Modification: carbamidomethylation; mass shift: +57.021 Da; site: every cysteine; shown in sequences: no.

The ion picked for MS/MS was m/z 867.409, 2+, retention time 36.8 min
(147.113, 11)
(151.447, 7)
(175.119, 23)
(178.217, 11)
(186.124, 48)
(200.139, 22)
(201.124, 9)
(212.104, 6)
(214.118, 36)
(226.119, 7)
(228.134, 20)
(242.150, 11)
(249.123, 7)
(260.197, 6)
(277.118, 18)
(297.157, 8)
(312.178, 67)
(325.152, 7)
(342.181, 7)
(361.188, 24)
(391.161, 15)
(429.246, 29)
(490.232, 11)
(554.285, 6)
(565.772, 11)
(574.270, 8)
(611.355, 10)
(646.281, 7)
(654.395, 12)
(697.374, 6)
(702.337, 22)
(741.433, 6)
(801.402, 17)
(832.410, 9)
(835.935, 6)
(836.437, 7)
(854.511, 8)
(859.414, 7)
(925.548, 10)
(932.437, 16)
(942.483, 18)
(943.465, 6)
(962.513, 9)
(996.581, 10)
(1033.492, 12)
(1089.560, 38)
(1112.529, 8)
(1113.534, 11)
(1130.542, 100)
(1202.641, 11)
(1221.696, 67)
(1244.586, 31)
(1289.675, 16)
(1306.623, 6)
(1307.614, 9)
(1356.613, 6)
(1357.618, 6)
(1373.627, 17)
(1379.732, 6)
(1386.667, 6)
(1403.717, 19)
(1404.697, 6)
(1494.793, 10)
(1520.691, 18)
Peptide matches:
* NVFENPTMVQFDHR (confidence 0.99)
Modifications: none | Molecular formula: C76H112N22O23S | Matched intensity: 57% | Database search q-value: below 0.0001 | From protein: Heme A synthase COX15 (COX15, Q7KZN9) | Species: Homo sapiens | Neutral mass: 1732.803 Da | Stretches of unproven order: N1-V2
Peak identities:
- y1, 175.119
- a2, 186.124
- VQ-CO internal, 200.139
- NP internal, 212.104
- b2, 214.118
- VQ internal, 228.134
- FE-CO internal, 249.123
- FE internal, 277.118
- y2, 312.178
- b3, 361.188
- FEN internal, 391.161
- b4, 490.232
- y9++, 565.772
- y4, 574.270
- y5, 702.337
- y6, 801.402
- y7, 932.437
- y8, 1033.492
- y9-H2O, 1112.529
- y9, 1130.542
- y10, 1244.586
- b11, 1307.614
- y11-NH3, 1356.613
- y11-NH3 isotope, 1357.618
- y11, 1373.627
- y12, 1520.691

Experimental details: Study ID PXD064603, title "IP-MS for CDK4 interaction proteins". The sample was obtained from Homo sapiens. Conditions of this sample: strain: HEK-293T; material: cells; genotype: Flag-CDK4 overexpression; treatment: anti-Flag immunoprecipitation; time: 48 h after transfection; extract: Flag M2-agarose pull-down, SDS-PAGE. Peptides were generated by digestion with trypsin. Run on Orbitrap Fusion Lumos, fragmented with HCD.